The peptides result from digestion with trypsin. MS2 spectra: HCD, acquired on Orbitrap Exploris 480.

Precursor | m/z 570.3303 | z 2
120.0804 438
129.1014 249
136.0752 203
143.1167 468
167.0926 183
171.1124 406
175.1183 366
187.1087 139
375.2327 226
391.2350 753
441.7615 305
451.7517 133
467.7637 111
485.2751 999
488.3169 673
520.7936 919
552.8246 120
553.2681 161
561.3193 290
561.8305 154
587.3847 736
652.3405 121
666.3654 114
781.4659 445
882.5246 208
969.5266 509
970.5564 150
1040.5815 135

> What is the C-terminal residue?
It is arginine (R).

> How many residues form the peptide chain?
The peptide is 10 residues long.

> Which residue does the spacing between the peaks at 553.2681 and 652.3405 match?
Gap: 99.0724 | Match: valine (V) | Residue mass: 99.0684

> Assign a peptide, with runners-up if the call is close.
VASTH(cam)VLSLR 0.90

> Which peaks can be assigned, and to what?
a2 at 143.1167, b2 at 171.1124, y1 at 175.1183, y3 at 375.2327, y6 2+ at 391.2350, y7 2+ at 441.7615, y8 2+ at 485.2751, y4 at 488.3169, y9 2+ at 520.7936, b5 at 553.2681, precursor-H2O 2+ at 561.3193, y5 at 587.3847, b6 at 652.3405, y6 at 781.4659, y9 at 1040.5815

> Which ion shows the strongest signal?
At m/z 485.2751 the ion is y8 2+, which denotes the last 8 residues (STHVLSLR), charge 2+.

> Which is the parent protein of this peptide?
Vitellogenin-6 (vit-6, P18948), residues 912 to 921.

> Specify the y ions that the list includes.
y1, y3, y4, y5, y6, y7, y8 and y9.

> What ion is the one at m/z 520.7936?
What appears at m/z 520.7936 is y9 2+, namely the last 9 residues (ASTHVLSLR), charge 2+.